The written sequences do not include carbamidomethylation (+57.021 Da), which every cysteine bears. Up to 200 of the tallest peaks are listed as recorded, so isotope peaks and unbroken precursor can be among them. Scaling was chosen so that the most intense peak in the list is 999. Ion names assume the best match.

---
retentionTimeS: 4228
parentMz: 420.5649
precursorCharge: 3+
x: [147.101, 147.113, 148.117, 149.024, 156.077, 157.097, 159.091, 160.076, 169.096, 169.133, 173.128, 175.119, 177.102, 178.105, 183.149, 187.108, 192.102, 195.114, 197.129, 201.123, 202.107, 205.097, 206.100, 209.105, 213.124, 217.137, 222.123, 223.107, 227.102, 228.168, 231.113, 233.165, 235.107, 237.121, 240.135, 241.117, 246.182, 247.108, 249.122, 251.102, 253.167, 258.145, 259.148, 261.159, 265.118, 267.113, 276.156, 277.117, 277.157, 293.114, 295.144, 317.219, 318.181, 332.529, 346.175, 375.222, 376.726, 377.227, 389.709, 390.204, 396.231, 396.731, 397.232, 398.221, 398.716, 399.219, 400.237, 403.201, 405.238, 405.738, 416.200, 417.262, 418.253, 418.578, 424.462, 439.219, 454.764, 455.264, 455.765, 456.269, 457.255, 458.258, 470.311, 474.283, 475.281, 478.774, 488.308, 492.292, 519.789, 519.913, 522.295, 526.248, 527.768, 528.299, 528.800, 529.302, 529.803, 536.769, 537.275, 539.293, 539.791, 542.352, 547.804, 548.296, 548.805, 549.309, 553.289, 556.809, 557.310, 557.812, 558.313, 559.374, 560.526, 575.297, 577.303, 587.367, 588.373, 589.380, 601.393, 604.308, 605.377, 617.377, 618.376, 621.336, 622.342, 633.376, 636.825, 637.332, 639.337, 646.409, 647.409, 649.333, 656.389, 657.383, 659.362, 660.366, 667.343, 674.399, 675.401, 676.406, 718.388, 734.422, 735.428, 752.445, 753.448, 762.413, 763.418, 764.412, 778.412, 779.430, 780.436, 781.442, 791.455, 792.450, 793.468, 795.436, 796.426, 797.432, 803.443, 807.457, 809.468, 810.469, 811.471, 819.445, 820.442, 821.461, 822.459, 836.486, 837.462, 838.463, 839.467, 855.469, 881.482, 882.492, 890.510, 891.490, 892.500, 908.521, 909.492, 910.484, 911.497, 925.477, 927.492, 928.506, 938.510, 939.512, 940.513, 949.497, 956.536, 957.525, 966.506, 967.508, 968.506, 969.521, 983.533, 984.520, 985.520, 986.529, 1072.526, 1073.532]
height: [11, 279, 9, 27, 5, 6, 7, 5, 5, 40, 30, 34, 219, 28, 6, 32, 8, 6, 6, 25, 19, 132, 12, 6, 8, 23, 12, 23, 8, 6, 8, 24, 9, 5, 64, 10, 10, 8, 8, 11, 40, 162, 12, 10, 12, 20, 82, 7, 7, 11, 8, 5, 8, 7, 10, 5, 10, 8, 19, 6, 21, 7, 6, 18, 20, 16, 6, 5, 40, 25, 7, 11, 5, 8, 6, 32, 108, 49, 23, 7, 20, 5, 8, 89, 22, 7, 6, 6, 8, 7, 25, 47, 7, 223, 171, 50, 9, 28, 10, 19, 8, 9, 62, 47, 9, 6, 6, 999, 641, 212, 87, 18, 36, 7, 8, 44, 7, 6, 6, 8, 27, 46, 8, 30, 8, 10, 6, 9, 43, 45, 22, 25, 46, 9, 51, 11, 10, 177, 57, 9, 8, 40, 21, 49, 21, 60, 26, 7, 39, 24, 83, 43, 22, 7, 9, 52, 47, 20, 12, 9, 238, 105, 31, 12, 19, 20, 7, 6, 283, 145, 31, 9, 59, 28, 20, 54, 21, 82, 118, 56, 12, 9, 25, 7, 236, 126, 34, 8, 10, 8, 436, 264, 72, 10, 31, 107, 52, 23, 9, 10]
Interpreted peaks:
147.113 → y1
276.156 → y2
439.219 → y3
526.248 → y4
639.337 → y5
795.436 → y6
398.221 → y6²⁺
908.521 → y7
454.764 → y7²⁺
528.299 → y8²⁺
556.809 → y9²⁺
205.097 → b2
821.461 → b7
258.145 → y2-H2O
778.412 → y6-NH3
389.709 → y6-NH3²⁺
890.510 → y7-H2O
891.490 → y7-NH3
519.789 → y8-NH3²⁺
547.804 → y9-H2O²⁺
548.296 → y9-NH3²⁺
177.102 → a2
793.468 → a7
173.128 → LS-CO internal
201.123 → LS internal
223.107 → SY-CO internal
233.165 → FL-CO internal
251.102 → SY internal
261.159 → FL internal
265.118 → YE-CO internal
293.114 → YE internal
318.181 → GFL internal
417.262 → FLR internal
470.311 → LRLS internal
474.283 → GFLR internal
148.117 → y1 13C
178.105 → a2 13C
206.100 → b2 13C
259.148 → y2-H2O 13C
277.157 → y2 13C
455.264 → y7²⁺ 13C
455.765 → y7²⁺ 13C2
456.269 → y7²⁺ 13C3
528.800 → y8²⁺ 13C
529.302 → y8²⁺ 13C2
529.803 → y8²⁺ 13C3
557.310 → y9²⁺ 13C
557.812 → y9²⁺ 13C2
558.313 → y9²⁺ 13C3
822.459 → b7 13C
892.500 → y7-NH3 13C
Sequence: FGFLRLSYEK
Posterior probability: 99%
Modifications: none; Chemical formula: C61H90N14O15; Monoisotopic mass: 1258.6710 Da; Precursor error: +1.5 ppm; Neutral mass: 1258.673 Da; Residues whose order the peaks leave open: none

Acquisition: The material is from Homo sapiens. Sample details: strain: NB4; material: cells; medium: RPMI-1640; method: label-free nanoLC-MS/MS, Q Exactive, Top10 HCD. The peptides result from digestion with trypsin. Fragmentation was carried out by HCD.